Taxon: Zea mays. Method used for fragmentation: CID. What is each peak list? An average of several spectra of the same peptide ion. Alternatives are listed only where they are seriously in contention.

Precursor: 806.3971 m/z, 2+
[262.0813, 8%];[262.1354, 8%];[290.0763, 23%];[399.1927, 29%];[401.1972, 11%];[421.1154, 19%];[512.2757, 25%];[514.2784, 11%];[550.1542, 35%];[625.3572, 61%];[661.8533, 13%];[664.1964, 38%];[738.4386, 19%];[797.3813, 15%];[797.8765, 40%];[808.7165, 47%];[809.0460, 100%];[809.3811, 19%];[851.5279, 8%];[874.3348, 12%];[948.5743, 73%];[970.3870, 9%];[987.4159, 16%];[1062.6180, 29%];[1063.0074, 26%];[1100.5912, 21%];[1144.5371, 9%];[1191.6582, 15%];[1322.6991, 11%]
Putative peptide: C[+57.0215]EMENPLILIHDK (0.99)
Modified residues: carbamidomethylation on C1
Elemental formula: C69H114N18O22S2
Explained intensity: 68%
Order not fixed by the main ion series: C1-E2, D12-K13
Ions assigned:
[262.0813, 8%] "a2";[262.1354, 8%] "y2";[290.0763, 23%] "b2";[399.1927, 29%] "y3";[401.1972, 11%] "?";[421.1154, 19%] "b3";[512.2757, 25%] "y4";[514.2784, 11%] "?";[550.1542, 35%] "b4";[625.3572, 61%] "y5";[661.8533, 13%] "y11 2+";[664.1964, 38%] "b5";[738.4386, 19%] "y6";[797.3813, 15%] "parent-H2O 2+";[797.8765, 40%] "parent-NH3 2+";[808.7165, 47%] "?";[809.0460, 100%] "?";[809.3811, 19%] "?";[851.5279, 8%] "y7";[874.3348, 12%] "b7";[948.5743, 73%] "y8";[970.3870, 9%] "b8-NH3";[987.4159, 16%] "b8";[1062.6180, 29%] "y9";[1063.0074, 26%] "?";[1100.5912, 21%] "?";[1144.5371, 9%] "?";[1191.6582, 15%] "y10";[1322.6991, 11%] "y11"